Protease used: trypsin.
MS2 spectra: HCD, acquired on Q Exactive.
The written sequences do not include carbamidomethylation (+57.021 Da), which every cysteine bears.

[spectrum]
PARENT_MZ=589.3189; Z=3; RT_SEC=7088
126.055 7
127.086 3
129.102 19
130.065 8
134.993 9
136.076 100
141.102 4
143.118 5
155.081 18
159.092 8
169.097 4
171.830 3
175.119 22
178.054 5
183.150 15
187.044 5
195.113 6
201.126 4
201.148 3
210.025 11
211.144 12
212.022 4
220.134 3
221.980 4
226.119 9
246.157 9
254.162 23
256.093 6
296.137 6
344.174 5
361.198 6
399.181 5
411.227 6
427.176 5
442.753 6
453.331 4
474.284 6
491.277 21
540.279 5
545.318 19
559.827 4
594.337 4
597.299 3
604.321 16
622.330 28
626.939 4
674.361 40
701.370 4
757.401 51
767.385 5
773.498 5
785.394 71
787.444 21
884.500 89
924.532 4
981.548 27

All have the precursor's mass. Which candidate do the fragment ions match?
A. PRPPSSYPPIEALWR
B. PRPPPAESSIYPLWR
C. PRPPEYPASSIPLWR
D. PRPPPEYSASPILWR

Select A (PRPPSSYPPIEALWR).

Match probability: 0.99
Annotated peaks: 136.076: imm(Y), 159.092: imm(W), 175.119: y1, 183.150: int. PI-CO, 195.113: int. PP, 211.144: int. PI, 254.162: b2, 344.174: y2-NH3, 361.198: y2, 442.753: y7^2, 474.284: y3, 491.277: y8^2, 545.318: y4, 594.337: a6, 604.321: b6-H2O, 622.330: b6, 674.361: y5, 757.401: a7, 767.385: b7-H2O, 785.394: b7, 787.444: y6, 884.500: y7, 981.548: y8